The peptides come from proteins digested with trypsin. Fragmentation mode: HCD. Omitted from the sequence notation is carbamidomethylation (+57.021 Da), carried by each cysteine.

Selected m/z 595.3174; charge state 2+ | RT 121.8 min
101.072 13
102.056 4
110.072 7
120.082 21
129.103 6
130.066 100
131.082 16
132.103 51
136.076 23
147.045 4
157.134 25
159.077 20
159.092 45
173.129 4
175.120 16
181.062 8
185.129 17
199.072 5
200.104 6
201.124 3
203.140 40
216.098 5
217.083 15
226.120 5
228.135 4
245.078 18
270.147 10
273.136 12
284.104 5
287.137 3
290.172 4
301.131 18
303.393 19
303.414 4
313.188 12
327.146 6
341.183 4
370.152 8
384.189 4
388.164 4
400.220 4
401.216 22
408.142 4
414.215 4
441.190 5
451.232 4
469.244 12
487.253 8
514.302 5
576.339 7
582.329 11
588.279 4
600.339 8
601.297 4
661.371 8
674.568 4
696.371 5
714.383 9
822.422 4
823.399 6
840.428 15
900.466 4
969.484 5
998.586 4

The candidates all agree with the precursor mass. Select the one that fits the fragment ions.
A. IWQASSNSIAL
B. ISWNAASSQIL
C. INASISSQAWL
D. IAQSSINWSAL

Which one? D, IAQSSINWSAL.

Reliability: very high, 99%
Ions assigned:
* 101.072 = imm. Q
* 132.103 = y_1
* 157.134 = a_2
* 159.092 = imm. W
* 185.129 = b_2
* 203.140 = y_2
* 287.137 = int. AQS
* 290.172 = y_3
* 313.188 = b_3
* 370.152 = int. NWS-H2O
* 388.164 = int. NWS
* 400.220 = b_4
* 414.215 = int. INW
* 469.244 = b_5-H2O
* 487.253 = b_5
* 582.329 = b_6-H2O
* 600.339 = b_6
* 696.371 = b_7-H2O
* 714.383 = b_7
* 900.466 = b_8
* 969.484 = b_9-H2O